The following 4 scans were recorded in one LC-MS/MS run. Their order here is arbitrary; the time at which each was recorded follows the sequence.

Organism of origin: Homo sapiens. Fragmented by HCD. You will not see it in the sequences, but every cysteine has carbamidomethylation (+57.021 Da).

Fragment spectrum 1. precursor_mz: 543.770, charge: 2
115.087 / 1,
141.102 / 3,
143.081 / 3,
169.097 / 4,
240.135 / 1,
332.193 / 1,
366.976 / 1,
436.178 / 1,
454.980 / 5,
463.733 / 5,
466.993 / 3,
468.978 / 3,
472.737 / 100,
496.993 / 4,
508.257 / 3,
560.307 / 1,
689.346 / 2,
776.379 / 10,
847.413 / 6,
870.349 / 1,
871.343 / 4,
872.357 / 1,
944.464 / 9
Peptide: AAPASEVEGQK
Probability correct: 90%
Runners-up: nothing close
Interpreted peaks: a2+ 115.087; internal AP-CO 141.102; b2+ 143.081; internal AP 169.097; b3+ 240.135; y3+ 332.193; y9-H2O++ 463.733; y9++ 472.737; y10++ 508.257; y5+ 560.307; y6+ 689.346; y7+ 776.379; y8+ 847.413; y9+ 944.464
Retention time: 23.5 min

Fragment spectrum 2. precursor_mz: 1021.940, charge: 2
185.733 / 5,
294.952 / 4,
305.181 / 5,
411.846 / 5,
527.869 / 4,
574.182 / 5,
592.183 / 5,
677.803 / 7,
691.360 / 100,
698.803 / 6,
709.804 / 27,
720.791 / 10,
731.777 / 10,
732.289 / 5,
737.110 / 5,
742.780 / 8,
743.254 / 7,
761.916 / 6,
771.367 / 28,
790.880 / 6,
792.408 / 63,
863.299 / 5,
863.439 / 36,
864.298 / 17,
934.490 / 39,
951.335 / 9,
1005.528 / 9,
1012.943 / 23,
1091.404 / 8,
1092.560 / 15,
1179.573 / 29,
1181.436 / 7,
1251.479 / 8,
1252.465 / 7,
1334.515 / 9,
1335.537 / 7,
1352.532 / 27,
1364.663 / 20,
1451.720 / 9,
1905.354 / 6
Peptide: DEMSESGQSSAAATPSTTGTK
Probability correct: 99%
Runners-up: nothing close
Interpreted peaks: y3+ 305.181; b5-H2O+ 574.182; b5+ 592.183; y7+ 691.360; y17++ 790.880; y8+ 792.408; y9+ 863.439; b8+ 864.298; y10+ 934.490; b9+ 951.335; y11+ 1005.528; prec-H2O++ 1012.943; b11-H2O+ 1091.404; y12+ 1092.560; y13+ 1179.573; b13+ 1251.479; b14-H2O+ 1334.515; b14+ 1352.532; y15+ 1364.663; y16+ 1451.720
Retention time: 26.3 min

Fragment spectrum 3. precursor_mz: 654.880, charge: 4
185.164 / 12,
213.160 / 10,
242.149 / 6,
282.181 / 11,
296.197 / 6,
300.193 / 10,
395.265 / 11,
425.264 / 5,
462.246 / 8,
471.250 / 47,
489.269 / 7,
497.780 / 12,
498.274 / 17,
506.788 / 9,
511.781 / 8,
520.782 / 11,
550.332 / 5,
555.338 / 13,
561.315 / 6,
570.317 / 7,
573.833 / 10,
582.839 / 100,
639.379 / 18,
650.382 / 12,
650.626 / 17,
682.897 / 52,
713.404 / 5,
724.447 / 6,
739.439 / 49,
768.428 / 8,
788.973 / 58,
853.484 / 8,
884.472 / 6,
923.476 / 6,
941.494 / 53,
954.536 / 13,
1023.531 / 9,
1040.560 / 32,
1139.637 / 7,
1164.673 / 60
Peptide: RLWVGTGNGVVISIPLTETVVLHR
Probability correct: 99%
Runners-up: nothing close
Interpreted peaks: internal VI-CO 185.164; internal VI 213.160; internal VIS-H2O 282.181; internal VIS 300.193; y3+ 425.264; b9-H2O++ 462.246; b9++ 471.250; b10-H2O++ 511.781; b10++ 520.782; b4+ 555.338; b11-H2O++ 561.315; b11++ 570.317; y10-H2O++ 573.833; y10++ 582.839; y11++ 639.379; prec-H2O++++ 650.382; prec-NH3++++ 650.626; y12++ 682.897; b6+ 713.404; y6+ 724.447; y13++ 739.439; y14++ 788.973; y7+ 853.484; b8+ 884.472; b9-H2O+ 923.476; b9+ 941.494; y8+ 954.536; b10-NH3+ 1023.531; b10+ 1040.560; b11+ 1139.637; y10+ 1164.673
Retention time: 59.8 min

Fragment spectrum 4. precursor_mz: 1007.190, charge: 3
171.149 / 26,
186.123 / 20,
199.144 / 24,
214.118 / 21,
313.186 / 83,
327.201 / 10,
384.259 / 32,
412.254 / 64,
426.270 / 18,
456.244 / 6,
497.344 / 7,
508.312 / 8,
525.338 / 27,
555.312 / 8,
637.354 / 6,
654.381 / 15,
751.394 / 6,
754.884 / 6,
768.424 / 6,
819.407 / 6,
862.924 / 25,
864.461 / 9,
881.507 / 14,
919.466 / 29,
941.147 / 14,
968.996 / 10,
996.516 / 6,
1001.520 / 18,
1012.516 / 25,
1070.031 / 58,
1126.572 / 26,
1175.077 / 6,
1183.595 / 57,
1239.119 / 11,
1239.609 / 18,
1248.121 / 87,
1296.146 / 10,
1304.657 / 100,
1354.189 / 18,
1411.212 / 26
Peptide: VVNVLENLDSVLSENQEHEVELELLR
Probability correct: 99%
Runners-up: nothing close
Interpreted peaks: a2+ 171.149; internal VN-CO 186.123; b2+ 199.144; internal VN 214.118; b3+ 313.186; internal NVL 327.201; y3-NH3+ 384.259; b4+ 412.254; internal VNVL 426.270; internal NVLE 456.244; a5+ 497.344; b5-NH3+ 508.312; b5+ 525.338; b6-NH3+ 637.354; b6+ 654.381; b7-NH3+ 751.394; y12++ 754.884; b7+ 768.424; y13++ 819.407; y14++ 862.924; b8+ 881.507; y15++ 919.466; y24+++ 941.147; y16++ 968.996; prec-NH3+++ 1001.520; y17++ 1012.516; y18++ 1070.031; y19++ 1126.572; y20-NH3++ 1175.077; y20++ 1183.595; y21-H2O++ 1239.119; y21-NH3++ 1239.609; y21++ 1248.121; y22-NH3++ 1296.146; y22++ 1304.657; y23++ 1354.189; y24++ 1411.212
Retention time: 64.4 min